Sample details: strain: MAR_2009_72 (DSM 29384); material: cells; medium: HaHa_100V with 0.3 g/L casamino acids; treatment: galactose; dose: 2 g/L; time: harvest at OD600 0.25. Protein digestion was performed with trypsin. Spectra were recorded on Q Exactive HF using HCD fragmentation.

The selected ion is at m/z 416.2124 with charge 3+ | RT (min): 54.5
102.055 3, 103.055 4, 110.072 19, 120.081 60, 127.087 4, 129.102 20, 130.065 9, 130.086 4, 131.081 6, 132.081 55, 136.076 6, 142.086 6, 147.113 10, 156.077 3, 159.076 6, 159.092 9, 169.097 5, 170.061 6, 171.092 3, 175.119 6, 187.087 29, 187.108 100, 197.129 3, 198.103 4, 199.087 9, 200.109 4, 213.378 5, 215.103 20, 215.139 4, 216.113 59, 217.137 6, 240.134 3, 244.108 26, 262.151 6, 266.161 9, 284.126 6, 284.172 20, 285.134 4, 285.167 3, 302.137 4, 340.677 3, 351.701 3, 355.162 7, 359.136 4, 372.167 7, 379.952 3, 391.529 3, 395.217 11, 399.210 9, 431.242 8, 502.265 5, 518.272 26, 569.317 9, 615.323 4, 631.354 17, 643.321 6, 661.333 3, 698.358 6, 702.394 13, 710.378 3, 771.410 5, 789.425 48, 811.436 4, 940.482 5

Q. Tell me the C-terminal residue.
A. Lysine, written K.

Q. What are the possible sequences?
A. GWDVSALSFHK - secure

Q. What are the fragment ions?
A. 110.072 = immonium H | 120.081 = immonium F | 129.102 = y1-H2O | 130.086 = y1-NH3 | 131.081 = int SA-CO | 147.113 = y1 | 159.076 = int SA | 159.092 = immonium W | 169.097 = int VS-H2O | 187.108 = int VS | 215.103 = int DV | 216.113 = a2 | 244.108 = b2 | 266.161 = y2-H2O | 284.126 = int DVS-H2O | 284.172 = y2 | 285.134 = int FH | 302.137 = int DVS | 351.701 = y6 2+ | 359.136 = b3 | 372.167 = int SFH | 395.217 = y7 2+ | 431.242 = y3 | 502.265 = y9 2+ | 518.272 = y4 | 631.354 = y5 | 702.394 = y6 | 771.410 = y7-H2O | 789.425 = y7
Likely interfering peptide: FPFGFKELEGIHSR, 4+, precursor 416.72. Ions: 175.119 = y1 | 262.151 = y2 | 399.210 = y3 | 569.317 = y5 | 698.358 = y6 | 940.482 = y8